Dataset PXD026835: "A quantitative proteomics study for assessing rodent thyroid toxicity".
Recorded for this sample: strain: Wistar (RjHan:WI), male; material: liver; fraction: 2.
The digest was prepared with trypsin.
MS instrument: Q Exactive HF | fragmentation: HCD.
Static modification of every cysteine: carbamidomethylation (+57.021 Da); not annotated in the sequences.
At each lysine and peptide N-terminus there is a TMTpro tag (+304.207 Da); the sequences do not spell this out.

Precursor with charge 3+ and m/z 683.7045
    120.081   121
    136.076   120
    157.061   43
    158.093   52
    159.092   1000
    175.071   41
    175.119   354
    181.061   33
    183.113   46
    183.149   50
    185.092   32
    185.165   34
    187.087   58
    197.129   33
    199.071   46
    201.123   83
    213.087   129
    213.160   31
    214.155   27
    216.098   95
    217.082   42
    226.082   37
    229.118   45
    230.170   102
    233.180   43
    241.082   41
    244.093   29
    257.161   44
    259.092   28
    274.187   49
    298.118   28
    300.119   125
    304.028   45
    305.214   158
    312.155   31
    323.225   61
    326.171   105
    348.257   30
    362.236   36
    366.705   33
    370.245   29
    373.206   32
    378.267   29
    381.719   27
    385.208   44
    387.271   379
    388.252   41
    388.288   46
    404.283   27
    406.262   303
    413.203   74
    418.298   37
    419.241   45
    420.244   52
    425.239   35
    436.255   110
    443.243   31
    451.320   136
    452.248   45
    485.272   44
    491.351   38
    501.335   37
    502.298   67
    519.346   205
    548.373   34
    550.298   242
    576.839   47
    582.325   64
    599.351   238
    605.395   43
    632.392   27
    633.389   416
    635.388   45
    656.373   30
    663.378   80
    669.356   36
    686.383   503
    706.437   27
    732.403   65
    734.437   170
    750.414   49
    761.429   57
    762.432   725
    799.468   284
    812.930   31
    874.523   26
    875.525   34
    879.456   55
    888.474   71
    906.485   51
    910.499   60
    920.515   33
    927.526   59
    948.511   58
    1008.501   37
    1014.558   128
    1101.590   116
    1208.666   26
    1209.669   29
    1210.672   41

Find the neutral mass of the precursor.
First m/z − 1.00728, then × 3: 2048.092 Da.

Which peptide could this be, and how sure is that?
  TLNEWSSQISPDLVR, probability 0.99

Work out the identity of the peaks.
internal-SS-H2O (157.061), y1-NH3 (158.093), immonium W (159.092), internal-SS (175.071), y1 (175.119), internal-IS-H2O (183.113), internal-SP (185.092), internal-LV-CO (185.165), internal-IS (201.123), internal-PD (213.087), internal-LV (213.160), internal-SQ (216.098), internal-NE-H2O (226.082), internal-DL (229.118), internal-NE (244.093), y2-NH3 (257.161), y2 (274.187), internal-SPD (300.119), intact tag (305.214), internal-PDL (326.171), y3-NH3 (370.245), a1 (378.267), y3 (387.271), b1 (406.262), internal-ISPD (413.203), internal-PDLV (425.239), y4-NH3 (485.272), a2 (491.351), b2-H2O (501.335), y4 (502.298), b2 (519.346), y5-NH3 (582.325), y5 (599.351), a3 (605.395), b3 (633.389), y6-NH3 (669.356), y6 (686.383), a4 (734.437), b4 (762.432), y7 (799.468), y8-NH3 (910.499), a5 (920.515), y8 (927.526), b5 (948.511), y9 (1014.558), y10 (1101.590)

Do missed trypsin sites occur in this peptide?
Missed cleavages: none.

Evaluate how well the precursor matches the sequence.
Using the theoretical m/z of 683.7027, one obtains an error of +2.6 ppm.

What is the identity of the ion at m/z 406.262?
m/z 406.262 is labelled b1, which refers to the first residue (T), charge 1+.